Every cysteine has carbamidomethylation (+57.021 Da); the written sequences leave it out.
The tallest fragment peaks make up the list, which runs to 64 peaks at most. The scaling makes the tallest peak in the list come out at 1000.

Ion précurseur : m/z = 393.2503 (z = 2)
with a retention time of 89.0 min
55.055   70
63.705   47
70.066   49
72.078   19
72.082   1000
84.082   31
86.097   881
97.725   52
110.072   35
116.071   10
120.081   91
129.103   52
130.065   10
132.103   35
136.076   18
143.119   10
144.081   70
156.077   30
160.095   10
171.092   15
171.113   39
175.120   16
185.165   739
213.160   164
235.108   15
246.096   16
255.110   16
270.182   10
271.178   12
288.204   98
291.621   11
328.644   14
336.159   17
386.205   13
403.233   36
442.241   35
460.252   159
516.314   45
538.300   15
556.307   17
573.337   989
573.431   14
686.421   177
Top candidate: VIGILDR - 0.85; VIGIDLR - 0.10
These differ by one swap of neighbours.
Elemental formula: C35H64N10O10; Calculated monoisotopic mass: 784.4807 Da; Mass error: +6.8 ppm; Bond coverage: 5 of 6; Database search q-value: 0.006; From protein: Uncharacterized protein (NEMVEDRAFT_v1g246147, A7SM58); Location: 56-62; Organism: Nematostella vectensis; Measured neutral mass: 784.486 Da
Fragment ions (first sequence): Imm-V 72.08 | Imm-L/I 86.10 | internal IG-CO 143.12 | internal IG 171.11 | y1 175.12 | a2 185.17 | b2 213.16 | b3 270.18 | y3-NH3 386.21 | y3 403.23 | y4 516.31 | y5-NH3 556.31 | y5 573.34 | y6 686.42

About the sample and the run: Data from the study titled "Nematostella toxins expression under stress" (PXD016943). The analysed material came from Nematostella vectensis. The enzyme used for digestion was trypsin. Acquisition: HCD on Q Exactive.